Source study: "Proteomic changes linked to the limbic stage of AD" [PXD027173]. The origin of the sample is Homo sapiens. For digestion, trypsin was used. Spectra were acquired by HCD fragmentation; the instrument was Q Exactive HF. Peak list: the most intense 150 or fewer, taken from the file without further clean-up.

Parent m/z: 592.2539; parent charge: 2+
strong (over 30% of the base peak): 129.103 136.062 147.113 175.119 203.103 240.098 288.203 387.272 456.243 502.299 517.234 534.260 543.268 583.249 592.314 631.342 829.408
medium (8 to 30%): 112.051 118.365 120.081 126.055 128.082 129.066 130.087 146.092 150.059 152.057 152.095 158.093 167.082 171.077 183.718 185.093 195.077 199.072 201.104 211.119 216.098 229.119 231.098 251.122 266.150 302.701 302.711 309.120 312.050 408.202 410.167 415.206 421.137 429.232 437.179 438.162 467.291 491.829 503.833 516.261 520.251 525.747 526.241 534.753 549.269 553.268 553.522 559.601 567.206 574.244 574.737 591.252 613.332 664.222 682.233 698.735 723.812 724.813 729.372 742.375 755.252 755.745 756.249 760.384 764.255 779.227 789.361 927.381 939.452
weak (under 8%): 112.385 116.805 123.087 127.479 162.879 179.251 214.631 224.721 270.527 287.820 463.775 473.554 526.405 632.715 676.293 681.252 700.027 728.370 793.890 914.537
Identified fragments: 175.12: y1, 288.20: y2, 387.27: y3, 502.30: y4, 631.34: y5, 760.38: y6, 927.38: y7, 158.09: y1-NH3, 613.33: y5-H2O, 742.38: y6-H2O, 829.41: y7-H3PO4, 415.21: y7-H3PO4 2+, 240.10: b2-NH3, 779.23: b6-H2O, 543.27: prec-H3PO4 2+, 583.25: prec-H2O 2+
Interpretation: QQS(+79.97)EEDVLR 99%
Modified residues: phosphorylation on S3; Calculated monoisotopic mass: 1182.4918 Da; Mass error: +1.2 ppm; Intensity explained: 32%; Bonds covered: 7 of 8; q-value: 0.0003; From protein: CUGBP Elav-like family member 5 (CELF5, Q8N6W0); Organism: Homo sapiens; Neutral mass: 1182.493 Da